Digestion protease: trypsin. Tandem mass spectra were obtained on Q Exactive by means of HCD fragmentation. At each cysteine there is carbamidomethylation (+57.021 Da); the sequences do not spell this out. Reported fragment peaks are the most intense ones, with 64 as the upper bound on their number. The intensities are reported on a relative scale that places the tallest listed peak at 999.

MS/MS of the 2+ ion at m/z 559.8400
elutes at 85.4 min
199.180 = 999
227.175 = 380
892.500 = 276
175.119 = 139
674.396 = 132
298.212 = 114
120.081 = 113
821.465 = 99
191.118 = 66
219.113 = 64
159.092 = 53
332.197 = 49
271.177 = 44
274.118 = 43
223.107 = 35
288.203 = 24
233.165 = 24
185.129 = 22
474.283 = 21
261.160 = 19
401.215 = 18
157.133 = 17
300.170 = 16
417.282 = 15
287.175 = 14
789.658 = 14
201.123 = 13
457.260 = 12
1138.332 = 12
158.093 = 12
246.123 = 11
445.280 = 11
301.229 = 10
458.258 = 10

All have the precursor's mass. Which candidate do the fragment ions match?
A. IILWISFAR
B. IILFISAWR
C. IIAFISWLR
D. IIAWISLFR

C (IIAFISWLR). Matches among the b and y ions: 3 for A, 3 for B, 9 for C and 5 for D.

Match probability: 99%
Fragment ions: imm(F) 120.081 | internal-IA-CO 157.133 | y1-NH3 158.093 | imm(W) 159.092 | y1 175.119 | internal-IA 185.129 | internal-AF-CO 191.118 | a2 199.180 | internal-IS 201.123 | internal-AF 219.113 | b2 227.175 | internal-FI-CO 233.165 | internal-SW-CO 246.123 | internal-FI 261.160 | y2-NH3 271.177 | internal-SW 274.118 | y2 288.203 | b3 298.212 | internal-WL 300.170 | internal-IAF 332.197 | a4 417.282 | b4 445.280 | y3 474.283 | y5 674.396 | y6 821.465 | y7 892.500